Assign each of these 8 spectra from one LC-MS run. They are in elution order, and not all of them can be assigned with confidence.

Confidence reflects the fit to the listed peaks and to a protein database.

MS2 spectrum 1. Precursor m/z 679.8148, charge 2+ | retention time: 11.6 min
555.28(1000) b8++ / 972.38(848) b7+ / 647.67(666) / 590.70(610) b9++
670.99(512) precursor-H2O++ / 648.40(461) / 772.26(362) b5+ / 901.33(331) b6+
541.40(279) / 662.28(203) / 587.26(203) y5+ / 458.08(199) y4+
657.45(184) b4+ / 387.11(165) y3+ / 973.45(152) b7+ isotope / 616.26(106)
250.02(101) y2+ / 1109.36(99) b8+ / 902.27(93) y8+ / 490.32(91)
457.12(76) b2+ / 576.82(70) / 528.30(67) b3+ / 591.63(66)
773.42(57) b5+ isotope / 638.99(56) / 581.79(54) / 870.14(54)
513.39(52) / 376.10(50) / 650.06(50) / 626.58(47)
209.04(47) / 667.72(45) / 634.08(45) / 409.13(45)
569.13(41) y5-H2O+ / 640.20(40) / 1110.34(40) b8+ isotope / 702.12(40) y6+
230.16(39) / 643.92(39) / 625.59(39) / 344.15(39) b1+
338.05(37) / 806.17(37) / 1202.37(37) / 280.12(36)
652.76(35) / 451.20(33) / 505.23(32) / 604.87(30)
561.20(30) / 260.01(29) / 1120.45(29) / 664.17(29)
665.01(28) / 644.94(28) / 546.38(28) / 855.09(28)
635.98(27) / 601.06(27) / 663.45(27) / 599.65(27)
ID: [+229.1629]-NLAEDEAHAC[+57.0215] (prob. 99%)

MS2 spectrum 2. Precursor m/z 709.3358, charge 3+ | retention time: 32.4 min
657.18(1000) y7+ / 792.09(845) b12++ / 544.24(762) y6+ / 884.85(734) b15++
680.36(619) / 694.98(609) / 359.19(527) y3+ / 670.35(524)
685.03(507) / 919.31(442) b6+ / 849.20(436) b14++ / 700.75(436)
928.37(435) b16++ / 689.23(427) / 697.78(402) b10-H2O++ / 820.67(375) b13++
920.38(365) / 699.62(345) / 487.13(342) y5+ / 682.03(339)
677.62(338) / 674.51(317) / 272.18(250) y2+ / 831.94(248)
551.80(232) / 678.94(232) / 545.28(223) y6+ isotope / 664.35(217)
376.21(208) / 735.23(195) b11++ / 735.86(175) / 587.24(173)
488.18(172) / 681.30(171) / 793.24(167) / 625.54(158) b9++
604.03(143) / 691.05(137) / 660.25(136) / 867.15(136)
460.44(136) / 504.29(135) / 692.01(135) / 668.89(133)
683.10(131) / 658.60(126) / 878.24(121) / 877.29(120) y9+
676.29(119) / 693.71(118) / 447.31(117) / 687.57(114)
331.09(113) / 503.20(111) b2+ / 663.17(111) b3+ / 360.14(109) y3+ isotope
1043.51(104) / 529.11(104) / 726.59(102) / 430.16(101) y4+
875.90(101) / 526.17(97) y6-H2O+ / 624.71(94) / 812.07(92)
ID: [+229.1629]-SWC[+57.0215]QGASQDYGLGGASPR (prob. 99%)

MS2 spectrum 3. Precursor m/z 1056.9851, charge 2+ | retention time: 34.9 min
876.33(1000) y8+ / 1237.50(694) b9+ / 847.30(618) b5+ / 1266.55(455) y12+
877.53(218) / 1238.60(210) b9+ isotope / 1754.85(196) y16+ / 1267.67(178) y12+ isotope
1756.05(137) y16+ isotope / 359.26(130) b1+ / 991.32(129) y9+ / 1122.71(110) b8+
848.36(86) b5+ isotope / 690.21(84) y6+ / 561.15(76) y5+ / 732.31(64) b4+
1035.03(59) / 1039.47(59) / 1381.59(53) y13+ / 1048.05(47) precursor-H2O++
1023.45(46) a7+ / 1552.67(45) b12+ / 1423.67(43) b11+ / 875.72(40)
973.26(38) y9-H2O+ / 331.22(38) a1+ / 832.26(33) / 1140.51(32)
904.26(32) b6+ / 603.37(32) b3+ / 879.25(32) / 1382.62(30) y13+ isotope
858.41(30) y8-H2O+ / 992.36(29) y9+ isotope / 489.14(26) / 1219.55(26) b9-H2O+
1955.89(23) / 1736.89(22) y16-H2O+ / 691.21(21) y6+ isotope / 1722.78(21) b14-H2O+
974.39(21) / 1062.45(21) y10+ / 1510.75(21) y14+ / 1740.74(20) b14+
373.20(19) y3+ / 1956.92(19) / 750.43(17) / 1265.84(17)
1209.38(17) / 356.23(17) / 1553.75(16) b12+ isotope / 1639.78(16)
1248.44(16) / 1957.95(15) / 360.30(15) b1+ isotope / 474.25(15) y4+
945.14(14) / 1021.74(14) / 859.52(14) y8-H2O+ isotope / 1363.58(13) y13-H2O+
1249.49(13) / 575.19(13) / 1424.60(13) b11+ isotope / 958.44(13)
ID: [+229.1629]-EPFEDGFAN[+0.9840]GEESTPTR (prob. 99%)

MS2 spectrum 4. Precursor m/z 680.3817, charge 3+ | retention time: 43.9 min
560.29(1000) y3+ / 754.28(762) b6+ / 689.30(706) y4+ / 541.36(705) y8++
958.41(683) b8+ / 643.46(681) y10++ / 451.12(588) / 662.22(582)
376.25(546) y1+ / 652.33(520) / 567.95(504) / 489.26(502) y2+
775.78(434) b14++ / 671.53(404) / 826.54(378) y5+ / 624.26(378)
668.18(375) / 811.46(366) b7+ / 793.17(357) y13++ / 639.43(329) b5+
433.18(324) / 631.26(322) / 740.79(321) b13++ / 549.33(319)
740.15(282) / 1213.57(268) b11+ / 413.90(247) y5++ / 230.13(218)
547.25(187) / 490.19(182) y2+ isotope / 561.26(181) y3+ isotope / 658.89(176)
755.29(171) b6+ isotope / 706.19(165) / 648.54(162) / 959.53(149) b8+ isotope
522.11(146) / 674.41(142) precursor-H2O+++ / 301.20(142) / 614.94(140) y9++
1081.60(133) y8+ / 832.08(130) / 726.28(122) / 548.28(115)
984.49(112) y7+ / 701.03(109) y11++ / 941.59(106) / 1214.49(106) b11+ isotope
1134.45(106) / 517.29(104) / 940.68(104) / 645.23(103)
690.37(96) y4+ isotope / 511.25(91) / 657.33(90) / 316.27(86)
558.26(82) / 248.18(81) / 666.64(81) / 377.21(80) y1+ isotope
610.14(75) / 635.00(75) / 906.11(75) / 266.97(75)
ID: [+229.1629]-GPALAN[+0.9840]GFPSAHEALK[+229.1629] (prob. 99%)

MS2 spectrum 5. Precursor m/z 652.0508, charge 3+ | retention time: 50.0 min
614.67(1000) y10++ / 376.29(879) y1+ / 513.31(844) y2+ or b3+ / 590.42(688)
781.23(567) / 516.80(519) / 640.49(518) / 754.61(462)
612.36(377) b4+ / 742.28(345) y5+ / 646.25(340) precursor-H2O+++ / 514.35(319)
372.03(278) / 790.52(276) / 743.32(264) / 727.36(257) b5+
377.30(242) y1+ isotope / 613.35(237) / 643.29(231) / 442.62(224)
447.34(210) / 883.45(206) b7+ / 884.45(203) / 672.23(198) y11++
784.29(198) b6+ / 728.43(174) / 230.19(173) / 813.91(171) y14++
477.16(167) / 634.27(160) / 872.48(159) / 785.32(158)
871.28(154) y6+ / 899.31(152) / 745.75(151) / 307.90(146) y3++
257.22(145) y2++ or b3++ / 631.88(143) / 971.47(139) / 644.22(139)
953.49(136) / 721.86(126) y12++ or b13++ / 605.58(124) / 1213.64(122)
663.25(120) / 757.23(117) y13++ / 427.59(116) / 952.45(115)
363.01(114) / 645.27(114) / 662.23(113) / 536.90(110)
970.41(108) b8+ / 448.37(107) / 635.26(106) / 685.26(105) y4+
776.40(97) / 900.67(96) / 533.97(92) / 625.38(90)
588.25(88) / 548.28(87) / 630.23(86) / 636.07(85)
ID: [+229.1629]-VLAVN[+0.9840]GVSLEGATHK[+229.1629] (prob. 90%)

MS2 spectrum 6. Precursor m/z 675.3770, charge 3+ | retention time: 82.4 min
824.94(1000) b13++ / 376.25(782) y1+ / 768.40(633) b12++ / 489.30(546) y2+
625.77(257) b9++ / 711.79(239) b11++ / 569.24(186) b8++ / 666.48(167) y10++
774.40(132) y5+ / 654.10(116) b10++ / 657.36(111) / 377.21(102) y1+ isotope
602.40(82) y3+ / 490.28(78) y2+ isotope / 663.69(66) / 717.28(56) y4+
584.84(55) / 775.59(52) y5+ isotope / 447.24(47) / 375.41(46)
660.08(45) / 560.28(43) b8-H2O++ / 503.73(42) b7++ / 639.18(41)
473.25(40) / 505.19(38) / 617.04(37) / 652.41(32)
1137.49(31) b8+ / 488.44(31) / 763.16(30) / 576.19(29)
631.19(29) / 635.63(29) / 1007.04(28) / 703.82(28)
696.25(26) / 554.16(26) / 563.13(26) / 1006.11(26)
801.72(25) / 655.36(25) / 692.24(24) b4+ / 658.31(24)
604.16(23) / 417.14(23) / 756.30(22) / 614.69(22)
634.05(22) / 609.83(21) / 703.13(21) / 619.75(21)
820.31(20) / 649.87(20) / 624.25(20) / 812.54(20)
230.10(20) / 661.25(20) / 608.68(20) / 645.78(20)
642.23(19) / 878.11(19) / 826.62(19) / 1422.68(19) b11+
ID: [+229.1629]-AYVEAN[+0.9840]QMLGDLIK[+229.1629] (prob. 85%) / [+229.1629]-AYVEANQ[+0.9840]MLGDLIK[+229.1629] (prob. 10%)

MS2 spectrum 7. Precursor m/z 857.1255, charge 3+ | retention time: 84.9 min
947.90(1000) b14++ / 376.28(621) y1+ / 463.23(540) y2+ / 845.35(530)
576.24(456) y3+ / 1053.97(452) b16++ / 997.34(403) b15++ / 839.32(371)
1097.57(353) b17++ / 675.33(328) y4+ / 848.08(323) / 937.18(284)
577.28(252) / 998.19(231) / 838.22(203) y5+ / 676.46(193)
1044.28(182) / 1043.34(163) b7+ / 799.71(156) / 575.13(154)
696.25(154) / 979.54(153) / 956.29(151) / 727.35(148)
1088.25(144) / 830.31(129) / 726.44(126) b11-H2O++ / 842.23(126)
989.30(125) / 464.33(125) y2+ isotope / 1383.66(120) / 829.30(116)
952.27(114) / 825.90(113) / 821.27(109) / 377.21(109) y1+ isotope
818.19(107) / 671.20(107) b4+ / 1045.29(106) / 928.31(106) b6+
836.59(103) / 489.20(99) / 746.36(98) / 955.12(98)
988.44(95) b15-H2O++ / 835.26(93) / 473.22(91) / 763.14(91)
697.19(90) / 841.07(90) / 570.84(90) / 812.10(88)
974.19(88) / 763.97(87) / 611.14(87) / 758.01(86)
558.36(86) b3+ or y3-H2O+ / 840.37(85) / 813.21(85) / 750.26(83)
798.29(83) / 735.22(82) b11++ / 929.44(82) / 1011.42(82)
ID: [+229.1629]-QEALQEDPLESFN[+0.9840]YVLSK[+229.1629] (prob. 50%) / [+229.1629]-QEALQEDPLESFNYVLSK[+229.1629] picked at isotope +1 (prob. 35%)

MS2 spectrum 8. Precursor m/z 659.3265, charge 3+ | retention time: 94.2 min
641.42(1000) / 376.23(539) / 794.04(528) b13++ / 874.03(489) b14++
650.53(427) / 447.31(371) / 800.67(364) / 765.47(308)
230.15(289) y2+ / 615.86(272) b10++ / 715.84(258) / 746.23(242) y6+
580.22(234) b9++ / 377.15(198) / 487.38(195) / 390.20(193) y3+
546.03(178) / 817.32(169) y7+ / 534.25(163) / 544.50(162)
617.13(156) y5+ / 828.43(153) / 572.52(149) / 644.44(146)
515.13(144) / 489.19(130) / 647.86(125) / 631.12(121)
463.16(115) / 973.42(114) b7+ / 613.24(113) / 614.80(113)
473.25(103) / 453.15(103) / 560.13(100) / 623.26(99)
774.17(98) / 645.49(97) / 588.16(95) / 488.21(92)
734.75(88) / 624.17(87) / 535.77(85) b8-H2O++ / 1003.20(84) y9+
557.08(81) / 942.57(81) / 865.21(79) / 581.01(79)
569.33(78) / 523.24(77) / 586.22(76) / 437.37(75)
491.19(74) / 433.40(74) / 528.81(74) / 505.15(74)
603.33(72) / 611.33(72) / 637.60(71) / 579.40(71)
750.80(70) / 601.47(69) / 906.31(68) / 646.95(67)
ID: [+229.1629]-ALLESMVDAAENLC[+57.0215]PN (prob. 90%)

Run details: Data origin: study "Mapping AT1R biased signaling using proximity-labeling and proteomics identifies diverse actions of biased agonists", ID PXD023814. Organism: Homo sapiens. Experimental condition: material: cells (streptavidin-enriched proximity-labeled proteins); genotype: doxycycline-inducible AT1R-APEX overexpression; extract: biotin-streptavidin enrichment; method: TMT multiplexed labeling, Orbitrap. The sample was digested using trypsin. Ion dissociation was performed by CID. Expect fragment mass errors of up to 0.5 m/z.